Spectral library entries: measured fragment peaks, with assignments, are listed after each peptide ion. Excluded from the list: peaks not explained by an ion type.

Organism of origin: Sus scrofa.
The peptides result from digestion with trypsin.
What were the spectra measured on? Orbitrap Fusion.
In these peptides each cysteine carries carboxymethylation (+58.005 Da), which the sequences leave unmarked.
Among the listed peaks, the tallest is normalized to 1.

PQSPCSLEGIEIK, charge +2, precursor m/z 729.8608
129.103:0.166 [y(1)-H2O] 130.087:0.087 [y(1)-NH3] 147.114:0.176 [y(1)] 198.126:0.247 [a(2)] 216.100:0.085 [int. QS]
226.121:0.986 [b(2)] 260.200:0.214 [y(2)] 296.127:0.083 [b(3)-NH3] 313.155:0.612 [b(3)] 371.232:0.127 [y(3)-H2O]
389.244:0.101 [y(3)] 559.352:0.274 [y(5)] 573.797:0.165 [y(10)(2+)] 588.241:0.077 [int. PCSLE] 608.310:0.083 [y(11)-H2O(2+)]
672.338:0.124 [y(12)-H2O(2+)] 688.396:0.142 [y(6)] 721.362:0.125 [precursor-NH3(2+)] 801.482:0.076 [y(7)] 888.514:0.172 [y(8)]
957.416:0.111 [b(9)] 1049.529:0.145 [y(9)] 1146.585:0.975 [y(10)] 1199.542:0.096 [b(11)] 1215.607:0.087 [y(11)-H2O]
1233.618:1.000 [y(11)] 1344.659:0.116 [y(12)-NH3]
Chance of being right: 99%

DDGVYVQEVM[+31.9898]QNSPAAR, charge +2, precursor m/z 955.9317
288.084:0.302 [b(3)] 359.158:0.213 [a(4)] 387.154:0.331 [b(4)] 414.249:0.318 [y(4)] 501.281:0.131 [y(5)]
550.222:0.264 [b(5)] 649.285:0.148 [b(6)] 743.379:0.143 [y(7)] 906.411:0.689 [y(8)] 1005.482:0.394 [y(9)]
1134.527:0.515 [y(10)] 1245.561:0.213 [y(11)-NH3] 1262.590:1.000 [y(11)] 1361.652:0.450 [y(12)] 1524.716:0.386 [y(13)]
Chance of being right: 90%